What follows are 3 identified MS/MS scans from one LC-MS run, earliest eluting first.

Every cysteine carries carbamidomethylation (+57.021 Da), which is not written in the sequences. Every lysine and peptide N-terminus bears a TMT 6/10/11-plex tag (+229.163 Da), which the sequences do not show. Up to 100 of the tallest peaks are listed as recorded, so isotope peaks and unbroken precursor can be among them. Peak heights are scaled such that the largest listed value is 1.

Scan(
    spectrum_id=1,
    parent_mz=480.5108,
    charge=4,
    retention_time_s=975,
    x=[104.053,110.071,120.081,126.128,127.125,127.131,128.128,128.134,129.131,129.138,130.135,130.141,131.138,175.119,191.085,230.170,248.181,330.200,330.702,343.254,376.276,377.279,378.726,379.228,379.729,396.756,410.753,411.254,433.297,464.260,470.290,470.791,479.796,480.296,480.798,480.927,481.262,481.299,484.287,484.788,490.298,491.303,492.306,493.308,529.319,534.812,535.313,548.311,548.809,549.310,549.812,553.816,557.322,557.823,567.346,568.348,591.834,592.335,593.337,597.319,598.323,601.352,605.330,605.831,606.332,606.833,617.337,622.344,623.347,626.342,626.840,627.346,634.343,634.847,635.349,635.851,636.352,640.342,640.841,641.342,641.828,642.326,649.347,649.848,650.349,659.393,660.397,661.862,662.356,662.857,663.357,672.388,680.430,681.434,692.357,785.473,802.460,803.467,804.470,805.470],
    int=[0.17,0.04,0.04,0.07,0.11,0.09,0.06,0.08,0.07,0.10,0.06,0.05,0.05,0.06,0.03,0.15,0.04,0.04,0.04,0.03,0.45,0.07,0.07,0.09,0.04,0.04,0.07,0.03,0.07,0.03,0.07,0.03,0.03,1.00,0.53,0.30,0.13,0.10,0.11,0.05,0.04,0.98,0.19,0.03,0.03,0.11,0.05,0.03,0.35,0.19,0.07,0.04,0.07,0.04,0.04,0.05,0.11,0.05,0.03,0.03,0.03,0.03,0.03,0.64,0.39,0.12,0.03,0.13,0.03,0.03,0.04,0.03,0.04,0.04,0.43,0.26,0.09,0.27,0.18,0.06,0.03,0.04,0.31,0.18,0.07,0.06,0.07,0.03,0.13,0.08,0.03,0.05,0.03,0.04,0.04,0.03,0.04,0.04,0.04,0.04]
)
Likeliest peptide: SHRPIFENSMDK 99%
Marked peaks: 104.053: imm. M | 110.071: imm. H | 120.081: imm. F | 126.128: reporter | 127.125: reporter | 127.131: reporter | 128.128: reporter | 128.134: reporter | 129.131: reporter | 129.138: reporter | 130.135: reporter | 130.141: reporter | 131.138: reporter | 230.170: cleaved tag | 376.276: y1 | 377.279: y1 M+1 | 410.753: b5++ | 411.254: b5++ M+1 | 484.287: b6++ | 484.788: b6++ M+1 | 491.303: y2 | 492.306: y2 M+1 | 493.308: y2 M+2 | 548.809: b7++ | 549.310: b7++ M+1 | 549.812: b7++ M+2 | 597.319: b8-NH3++ | 605.831: b8++ | 606.332: b8++ M+1 | 606.833: b8++ M+2 | 622.344: y3 | 623.347: y3 M+1 | 640.342: b9-H2O++ | 640.841: b9-H2O++ M+1 | 641.342: b9-H2O++ M+2 | 649.347: b9++ | 649.848: b9++ M+1 | 650.349: b9++ M+2 | 803.467: b5-NH3 | 804.470: b5-NH3 M+1

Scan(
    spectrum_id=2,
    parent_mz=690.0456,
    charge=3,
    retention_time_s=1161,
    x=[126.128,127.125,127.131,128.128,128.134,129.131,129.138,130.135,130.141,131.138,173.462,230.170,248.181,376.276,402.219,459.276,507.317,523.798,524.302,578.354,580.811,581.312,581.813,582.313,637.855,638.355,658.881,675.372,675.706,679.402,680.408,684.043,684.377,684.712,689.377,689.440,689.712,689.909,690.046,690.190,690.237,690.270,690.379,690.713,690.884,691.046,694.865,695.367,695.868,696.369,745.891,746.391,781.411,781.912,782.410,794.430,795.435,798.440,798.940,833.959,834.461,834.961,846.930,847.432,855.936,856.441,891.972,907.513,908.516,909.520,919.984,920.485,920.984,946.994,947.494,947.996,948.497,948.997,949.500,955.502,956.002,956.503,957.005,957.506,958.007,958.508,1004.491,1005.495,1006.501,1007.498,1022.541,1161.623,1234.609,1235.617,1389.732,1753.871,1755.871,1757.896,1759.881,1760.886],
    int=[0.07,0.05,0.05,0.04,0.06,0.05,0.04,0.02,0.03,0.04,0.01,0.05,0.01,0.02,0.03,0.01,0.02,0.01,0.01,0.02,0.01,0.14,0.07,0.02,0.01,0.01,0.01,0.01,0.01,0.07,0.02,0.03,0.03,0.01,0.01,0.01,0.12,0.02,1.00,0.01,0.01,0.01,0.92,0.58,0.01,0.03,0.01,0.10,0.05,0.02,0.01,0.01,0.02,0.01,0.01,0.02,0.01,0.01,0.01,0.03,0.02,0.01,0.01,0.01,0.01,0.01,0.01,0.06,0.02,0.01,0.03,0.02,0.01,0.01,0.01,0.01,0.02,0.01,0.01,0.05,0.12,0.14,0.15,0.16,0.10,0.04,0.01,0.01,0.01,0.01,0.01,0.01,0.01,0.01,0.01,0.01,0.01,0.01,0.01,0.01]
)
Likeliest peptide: GDASKEDIDTAMK 99%
Marked peaks: 126.128: reporter | 127.125: reporter | 127.131: reporter | 128.128: reporter | 128.134: reporter | 129.131: reporter | 129.138: reporter | 130.135: reporter | 130.141: reporter | 131.138: reporter | 230.170: cleaved tag | 376.276: y1 | 402.219: b2 | 459.276: b5++ | 507.317: y2 | 523.798: b6++ | 524.302: b6++ M+1 | 578.354: y3 | 581.312: b7++ | 581.813: b7++ M+1 | 582.313: b7++ M+2 | 637.855: b8++ | 638.355: b8++ M+1 | 679.402: y4 | 680.408: y4 M+1 | 684.043: p-H2O+++ | 684.377: p-H2O+++ M+1 | 684.712: p-H2O+++ M+2 | 690.046: p+++ | 695.367: b9++ | 695.868: b9++ M+1 | 696.369: b9++ M+2 | 745.891: b10++ | 746.391: b10++ M+1 | 781.411: b11++ | 781.912: b11++ M+1 | 782.410: b11++ M+2 | 794.430: y5 | 795.435: y5 M+1 | 798.440: y10++ | 798.940: y10++ M+1 | 833.959: y11++ | 834.461: y11++ M+1 | 834.961: y11++ M+2 | 846.930: b12++ | 847.432: b12++ M+1 | 907.513: y6 | 908.516: y6 M+1 | 909.520: y6 M+2 | 1022.541: y7 | 1161.623: b7 | 1389.732: b9

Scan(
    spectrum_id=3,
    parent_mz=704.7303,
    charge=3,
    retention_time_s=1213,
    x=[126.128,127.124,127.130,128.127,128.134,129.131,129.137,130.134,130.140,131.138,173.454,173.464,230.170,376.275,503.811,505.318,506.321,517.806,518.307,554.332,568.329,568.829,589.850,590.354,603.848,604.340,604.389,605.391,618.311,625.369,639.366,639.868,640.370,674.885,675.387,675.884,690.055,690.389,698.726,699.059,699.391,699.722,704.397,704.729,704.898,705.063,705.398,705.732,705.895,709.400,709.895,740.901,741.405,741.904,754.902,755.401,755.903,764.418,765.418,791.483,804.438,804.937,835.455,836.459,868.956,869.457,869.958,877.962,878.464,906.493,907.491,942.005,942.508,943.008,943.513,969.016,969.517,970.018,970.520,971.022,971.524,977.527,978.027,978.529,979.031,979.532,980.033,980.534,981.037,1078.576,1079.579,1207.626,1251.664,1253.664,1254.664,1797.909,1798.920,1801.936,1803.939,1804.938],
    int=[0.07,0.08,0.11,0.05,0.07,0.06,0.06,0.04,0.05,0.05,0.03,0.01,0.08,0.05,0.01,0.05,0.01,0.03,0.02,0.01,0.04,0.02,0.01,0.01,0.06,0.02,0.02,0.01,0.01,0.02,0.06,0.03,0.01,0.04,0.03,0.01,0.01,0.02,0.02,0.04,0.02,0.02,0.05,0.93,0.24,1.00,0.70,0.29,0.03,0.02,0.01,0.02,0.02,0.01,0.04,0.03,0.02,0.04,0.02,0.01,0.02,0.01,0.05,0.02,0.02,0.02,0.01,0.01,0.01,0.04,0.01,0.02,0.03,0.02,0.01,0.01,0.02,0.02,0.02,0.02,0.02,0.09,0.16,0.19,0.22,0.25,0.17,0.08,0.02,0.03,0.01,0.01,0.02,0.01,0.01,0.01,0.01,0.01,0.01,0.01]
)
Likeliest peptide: GFNKETAAACVEK 99%
Marked peaks: 126.128: reporter | 127.124: reporter | 127.130: reporter | 128.127: reporter | 128.134: reporter | 129.131: reporter | 129.137: reporter | 130.134: reporter | 130.140: reporter | 131.138: reporter | 230.170: cleaved tag | 376.275: y1 | 505.318: y2 | 506.321: y2 M+1 | 517.806: b5++ | 518.307: b5++ M+1 | 568.329: b6++ | 568.829: b6++ M+1 | 603.848: b7++ | 604.389: y3 | 605.391: y3 M+1 | 639.366: b8++ | 639.868: b8++ M+1 | 640.370: b8++ M+2 | 674.885: b9++ | 675.387: b9++ M+1 | 675.884: b9++ M+2 | 698.726: p-H2O+++ | 699.059: p-NH3+++ | 699.391: p-NH3+++ M+1 | 699.722: p-NH3+++ M+2 | 704.729: p+++ | 705.063: p+++ M+1 | 705.398: p+++ M+2 | 705.732: p+++ M+3 | 754.902: b10++ | 755.401: b10++ M+1 | 755.903: b10++ M+2 | 764.418: y4 | 765.418: y4 M+1 | 804.438: b11++ | 804.937: b11++ M+1 | 835.455: y5 | 836.459: y5 M+1 | 868.956: b12++ | 869.457: b12++ M+1 | 869.958: b12++ M+2 | 906.493: y6 | 907.491: y6 M+1 | 977.527: y7 | 1078.576: y8 | 1079.579: y8 M+1 | 1207.626: y9

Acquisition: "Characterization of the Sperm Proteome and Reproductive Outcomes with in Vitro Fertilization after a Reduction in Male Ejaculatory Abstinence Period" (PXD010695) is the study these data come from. Derived from Homo sapiens. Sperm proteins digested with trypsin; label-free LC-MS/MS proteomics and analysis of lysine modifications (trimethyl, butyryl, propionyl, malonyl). Conditions of this sample: material: sperm from semen; clinical group: normal. Enzyme used for proteolysis: trypsin. Acquisition: HCD on Orbitrap Fusion.